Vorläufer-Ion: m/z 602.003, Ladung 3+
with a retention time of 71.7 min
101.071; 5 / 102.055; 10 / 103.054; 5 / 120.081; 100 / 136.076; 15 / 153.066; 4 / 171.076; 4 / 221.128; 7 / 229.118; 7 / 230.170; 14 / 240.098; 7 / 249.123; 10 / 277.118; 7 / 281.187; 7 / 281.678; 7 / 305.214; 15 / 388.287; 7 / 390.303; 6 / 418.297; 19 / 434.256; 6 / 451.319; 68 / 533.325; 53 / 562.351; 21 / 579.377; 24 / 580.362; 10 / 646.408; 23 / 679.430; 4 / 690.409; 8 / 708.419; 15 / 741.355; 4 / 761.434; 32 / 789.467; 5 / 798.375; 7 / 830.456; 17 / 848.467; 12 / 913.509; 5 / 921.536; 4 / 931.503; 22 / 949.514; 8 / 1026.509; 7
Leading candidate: [+304.2071]-LDLDSTFEQK[+304.2071]
Reliability: confident, 99%
Next best: n/a
Elemental formula: C68[13C]14H132N14[15N]4O26; Intensity explained: 81%; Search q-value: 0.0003; Organism: Arabidopsis thaliana; Residues whose order the peaks leave open: none
Labelled peaks:
  101.071 Q immonium
  102.055 E immonium
  120.081 F immonium
  221.128 internal-TF-CO
  229.118 internal-DL
  249.123 internal-TF
  277.118 internal-FE
  281.678 y(2)-NH3 2+
  305.214 intact tag
  390.303 a(1)
  418.297 b(1)
  451.319 y(1)
  533.325 b(2)
  562.351 y(2)-NH3
  579.377 y(2)
  646.408 b(3)
  690.409 y(3)-H2O
  708.419 y(3)
  761.434 b(4)
  830.456 b(5)-H2O
  848.467 b(5)
  931.503 b(6)-H2O
  949.514 b(6)

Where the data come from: Taxonomy: Arabidopsis thaliana. The sample: material: seedlings; medium: MS solid medium. Peptides were generated by digestion with trypsin. MS2 spectra: HCD, acquired on Q Exactive HF.